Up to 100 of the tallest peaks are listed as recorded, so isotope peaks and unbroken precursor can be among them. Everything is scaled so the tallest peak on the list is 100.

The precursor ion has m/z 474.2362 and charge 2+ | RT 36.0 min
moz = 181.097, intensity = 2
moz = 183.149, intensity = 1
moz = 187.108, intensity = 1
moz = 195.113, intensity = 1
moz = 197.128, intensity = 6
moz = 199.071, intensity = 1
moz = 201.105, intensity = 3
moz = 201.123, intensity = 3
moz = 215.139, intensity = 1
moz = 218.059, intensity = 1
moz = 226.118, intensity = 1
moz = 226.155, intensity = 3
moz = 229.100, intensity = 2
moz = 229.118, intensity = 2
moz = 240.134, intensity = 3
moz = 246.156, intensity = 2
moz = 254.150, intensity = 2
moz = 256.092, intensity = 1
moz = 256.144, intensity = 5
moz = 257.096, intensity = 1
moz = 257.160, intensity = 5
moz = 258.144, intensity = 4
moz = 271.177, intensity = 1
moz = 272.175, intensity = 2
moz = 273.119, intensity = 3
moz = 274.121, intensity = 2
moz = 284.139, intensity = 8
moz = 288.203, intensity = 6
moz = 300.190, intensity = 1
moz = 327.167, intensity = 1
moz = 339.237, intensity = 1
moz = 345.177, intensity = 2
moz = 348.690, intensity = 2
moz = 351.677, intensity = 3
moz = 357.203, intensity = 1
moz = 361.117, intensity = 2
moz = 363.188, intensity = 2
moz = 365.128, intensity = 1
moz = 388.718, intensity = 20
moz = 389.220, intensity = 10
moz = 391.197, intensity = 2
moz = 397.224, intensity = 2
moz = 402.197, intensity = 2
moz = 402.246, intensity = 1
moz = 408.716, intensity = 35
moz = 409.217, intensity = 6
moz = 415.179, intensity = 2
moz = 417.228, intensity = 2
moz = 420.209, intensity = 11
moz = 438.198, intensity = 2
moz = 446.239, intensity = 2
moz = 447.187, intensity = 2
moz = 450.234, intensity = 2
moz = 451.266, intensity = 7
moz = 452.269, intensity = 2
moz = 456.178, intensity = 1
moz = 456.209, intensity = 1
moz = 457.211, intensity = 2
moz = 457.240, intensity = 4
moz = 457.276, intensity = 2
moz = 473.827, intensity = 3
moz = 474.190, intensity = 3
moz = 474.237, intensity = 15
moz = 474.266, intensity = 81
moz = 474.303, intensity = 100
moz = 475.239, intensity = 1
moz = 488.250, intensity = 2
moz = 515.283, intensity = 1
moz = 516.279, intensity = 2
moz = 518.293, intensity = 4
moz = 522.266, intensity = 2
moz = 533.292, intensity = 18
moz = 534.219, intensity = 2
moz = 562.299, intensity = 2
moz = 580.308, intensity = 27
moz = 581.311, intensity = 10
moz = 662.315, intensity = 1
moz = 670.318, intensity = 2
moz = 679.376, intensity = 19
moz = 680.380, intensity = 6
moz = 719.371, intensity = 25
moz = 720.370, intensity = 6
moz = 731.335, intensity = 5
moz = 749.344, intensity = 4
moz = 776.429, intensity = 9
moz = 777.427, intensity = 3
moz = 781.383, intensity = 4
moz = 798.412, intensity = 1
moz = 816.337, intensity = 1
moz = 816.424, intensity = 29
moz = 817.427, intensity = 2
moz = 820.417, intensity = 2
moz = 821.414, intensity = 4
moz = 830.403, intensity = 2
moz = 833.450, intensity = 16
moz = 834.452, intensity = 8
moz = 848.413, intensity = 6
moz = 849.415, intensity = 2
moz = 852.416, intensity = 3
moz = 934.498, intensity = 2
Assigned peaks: 363.188 -> y3 +SEK; 420.209 -> y4 +G; 533.292 -> y5 +L; 719.371 -> y6 +W; 816.424 -> y7 +P; 408.716 -> y7^2; 229.100 -> b2 +MP; 415.179 -> b3 +W; 258.144 -> y2-H2O; 345.177 -> y3-H2O; 402.197 -> y4-H2O; 515.283 -> y5-H2O; 351.677 -> y6-NH3^2; 798.412 -> y7-H2O; 201.105 -> a2; 474.237 -> parent^2; 397.224 -> internal PWL; 670.318 -> internal PWLGSE; 409.217 -> y7^2 iso1; 720.370 -> y6 iso1; 817.427 -> y7 iso1
Assignment: MPWLGSEK, probability 99%
Chemical formula: C43H66N10O12S
Theoretical neutral mass: 946.4582 Da
Precursor mass error: -0.4 ppm
Explained intensity: 27%
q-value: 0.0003
Source protein: 3-hydroxyacyl-CoA dehydrogenase-like protein (CTHT_0034930, G0S6H4)
Protein positions: 361-368
Species: Chaetomium thermophilum
Order taken from the database: S6-K8
Another precursor seems to contribute: LGPVEYLR/2 at m/z 473.77, with 288.203 -> y2; 451.266 -> y3; 580.308 -> y4; 679.376 -> y5; 776.429 -> y6; 833.450 -> y7

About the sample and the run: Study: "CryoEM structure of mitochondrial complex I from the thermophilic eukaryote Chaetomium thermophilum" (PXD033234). Organism(s): Thermochaetoides thermophila. Recorded for this sample: material: purified mitochondrial complex I. The proteins had been digested by trypsin. Fragment spectra were generated by HCD and measured on Orbitrap Fusion Lumos.